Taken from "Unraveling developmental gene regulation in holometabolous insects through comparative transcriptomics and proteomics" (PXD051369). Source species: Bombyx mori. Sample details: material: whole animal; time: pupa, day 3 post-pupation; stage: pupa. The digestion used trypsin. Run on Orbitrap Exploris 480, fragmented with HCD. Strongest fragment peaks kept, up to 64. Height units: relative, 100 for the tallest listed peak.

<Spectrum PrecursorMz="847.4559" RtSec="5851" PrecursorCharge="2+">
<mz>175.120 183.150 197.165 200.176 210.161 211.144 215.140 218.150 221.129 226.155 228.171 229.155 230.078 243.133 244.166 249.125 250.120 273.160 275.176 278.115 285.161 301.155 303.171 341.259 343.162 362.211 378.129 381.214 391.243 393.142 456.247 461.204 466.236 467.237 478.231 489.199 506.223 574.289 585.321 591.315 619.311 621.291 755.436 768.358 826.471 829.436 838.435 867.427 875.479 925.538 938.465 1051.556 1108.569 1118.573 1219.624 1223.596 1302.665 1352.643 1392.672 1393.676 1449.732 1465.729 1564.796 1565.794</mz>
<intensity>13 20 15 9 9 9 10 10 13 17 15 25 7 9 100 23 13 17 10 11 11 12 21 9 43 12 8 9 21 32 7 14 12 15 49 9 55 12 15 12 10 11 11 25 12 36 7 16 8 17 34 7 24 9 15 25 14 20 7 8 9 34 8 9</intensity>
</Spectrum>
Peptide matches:
1. TFLITGAN(+0.98)SGIGLETAK (prob. 65%)
Precursor neutral mass: 1692.897 Da
Peak annotations: y2 218.15, y9 875.48, y12 1118.57, y13 1219.62, b2 249.13, b3 362.21, a2 221.13